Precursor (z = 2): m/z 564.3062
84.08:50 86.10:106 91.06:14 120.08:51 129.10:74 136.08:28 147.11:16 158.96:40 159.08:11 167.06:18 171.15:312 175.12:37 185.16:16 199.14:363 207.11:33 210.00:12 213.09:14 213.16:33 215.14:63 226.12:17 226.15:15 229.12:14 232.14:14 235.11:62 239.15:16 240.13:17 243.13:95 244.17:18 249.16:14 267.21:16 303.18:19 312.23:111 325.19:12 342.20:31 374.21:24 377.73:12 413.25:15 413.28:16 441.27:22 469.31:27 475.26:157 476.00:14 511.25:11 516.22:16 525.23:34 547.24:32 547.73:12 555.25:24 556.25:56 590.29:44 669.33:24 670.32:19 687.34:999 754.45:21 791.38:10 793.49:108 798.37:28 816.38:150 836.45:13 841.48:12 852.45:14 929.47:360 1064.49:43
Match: VVLEPDTAAGR
Reliability: almost certain
Modifications: none | Explained intensity: 75% | Cleavages seen: 9 of 10 | Protein: histidine kinase (NVIE_001040, A0A060HFY7) | Location: 508-518 | Species: Nitrososphaera viennensis | Residues the ladder does not order: none
Assigned peaks: 86.10: Imm-L/I; 171.15: a2; 175.12: y1; 185.16: internal VL-CO; 199.14: b2; 213.09: internal PD; 213.16: internal VL; 215.14: internal LE-CO; 232.14: y2; 243.13: internal LE; 303.18: y3; 312.23: b3; 342.20: internal VLE; 374.21: y4; 413.28: a4; 441.27: b4; 475.26: y5; 590.29: y6; 669.33: y7-H2O; 670.32: y7-NH3; 687.34: y7; 798.37: y8-H2O; 816.38: y8; 929.47: y9

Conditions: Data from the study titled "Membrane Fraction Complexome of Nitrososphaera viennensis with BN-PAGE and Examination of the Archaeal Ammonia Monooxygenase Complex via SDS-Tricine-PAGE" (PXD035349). The analysed material came from Nitrososphaera viennensis EN76. Experimental condition: strain: EN76; material: membrane fraction; medium: freshwater medium with ammonium chloride and pyruvate; setting: continuous bioreactor culture; extract: n-dodecyl-beta-D-maltoside solubilised membrane proteins, gel bands. The enzyme used for digestion was trypsin. The spectra were recorded on Q Exactive HF. The software merged each recognised isotope cluster into one peak at charge 1.